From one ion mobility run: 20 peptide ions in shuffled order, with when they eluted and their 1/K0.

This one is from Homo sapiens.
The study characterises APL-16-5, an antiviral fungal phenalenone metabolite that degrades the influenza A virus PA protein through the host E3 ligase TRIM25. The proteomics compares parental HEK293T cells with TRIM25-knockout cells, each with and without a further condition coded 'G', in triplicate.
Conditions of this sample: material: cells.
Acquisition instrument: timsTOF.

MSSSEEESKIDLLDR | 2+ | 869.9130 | 35.3 min | 1.116
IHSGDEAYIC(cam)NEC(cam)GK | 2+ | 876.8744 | 14.1 min | 1.079
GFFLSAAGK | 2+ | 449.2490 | 43.6 min | 0.815
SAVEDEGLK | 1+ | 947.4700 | 11.6 min | 1.236
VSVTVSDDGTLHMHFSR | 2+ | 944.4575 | 42.7 min | 1.189
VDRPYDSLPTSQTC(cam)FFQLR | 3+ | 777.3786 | 61.5 min | 0.923
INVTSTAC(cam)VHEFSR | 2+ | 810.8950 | 28.8 min | 1.091
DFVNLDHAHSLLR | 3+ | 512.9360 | 43.8 min | 0.811
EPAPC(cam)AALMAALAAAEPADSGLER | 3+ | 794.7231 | 83.4 min | 1.068
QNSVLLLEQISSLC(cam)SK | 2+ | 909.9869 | 74.9 min | 1.159
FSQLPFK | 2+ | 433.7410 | 39.9 min | 0.778
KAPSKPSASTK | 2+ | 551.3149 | 1.8 min | 0.872
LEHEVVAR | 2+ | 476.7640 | 7.8 min | 0.851
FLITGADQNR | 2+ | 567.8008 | 30.9 min | 0.905
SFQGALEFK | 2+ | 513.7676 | 42.1 min | 0.827
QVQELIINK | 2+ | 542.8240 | 44.9 min | 0.904
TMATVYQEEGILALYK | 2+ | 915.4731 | 69.8 min | 1.127
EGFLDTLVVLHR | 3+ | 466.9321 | 70.5 min | 0.798
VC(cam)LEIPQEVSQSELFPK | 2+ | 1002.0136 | 71.1 min | 1.194
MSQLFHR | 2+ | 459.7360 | 17.6 min | 0.822